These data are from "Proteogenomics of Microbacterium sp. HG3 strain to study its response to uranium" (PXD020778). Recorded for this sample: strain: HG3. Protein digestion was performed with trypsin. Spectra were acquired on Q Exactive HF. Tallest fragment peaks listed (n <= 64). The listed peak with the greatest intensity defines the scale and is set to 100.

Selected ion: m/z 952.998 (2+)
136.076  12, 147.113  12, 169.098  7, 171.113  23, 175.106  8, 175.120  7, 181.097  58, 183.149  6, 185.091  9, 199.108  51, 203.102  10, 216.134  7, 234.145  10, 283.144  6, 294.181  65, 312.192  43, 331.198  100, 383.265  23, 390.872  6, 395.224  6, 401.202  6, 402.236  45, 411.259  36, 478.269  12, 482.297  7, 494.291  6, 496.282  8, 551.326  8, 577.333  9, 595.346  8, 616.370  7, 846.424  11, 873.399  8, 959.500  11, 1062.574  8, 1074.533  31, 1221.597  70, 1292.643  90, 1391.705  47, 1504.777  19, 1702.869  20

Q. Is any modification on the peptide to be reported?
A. Nope.

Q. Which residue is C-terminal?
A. It is lysine (K).

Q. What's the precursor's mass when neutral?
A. Taking the proton mass 1.00728 off the m/z and then multiplying by 2 gives 1903.981 Da.

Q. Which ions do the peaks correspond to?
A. y_1 +K (147.113), y_2 +S (234.145), y_3 +P (331.198), y_4 +A (402.236), y_6 +TL (616.370), y_8 +DD (846.424), y_9 +L (959.500), y_10 +D (1074.533), y_11 +F (1221.597), y_12 +A (1292.643), y_13 +V (1391.705), y_14 +L (1504.777), y_16 +PT (1702.869), b_2 +TT (203.102), b_4 +PT (401.202), y_2-H2O (216.134), b_2-H2O (185.091), b_5-H2O (496.282), b_6-H2O (595.346), a_2 (175.106), int. AP (169.098), int. VA (171.113), int. TP-H2O (181.097), int. TP (199.108), int. PTL-H2O (294.181), int. PTL (312.192), int. PTLV (411.259), int. PTLVA (482.297)

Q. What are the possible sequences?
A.
1. TTPTLVAFDLDDTLAPSK (almost certain, 99%)

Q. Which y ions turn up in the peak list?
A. y1, y2, y3, y4, y6, y8, y9, y10, y11, y12, y13, y14 and y16.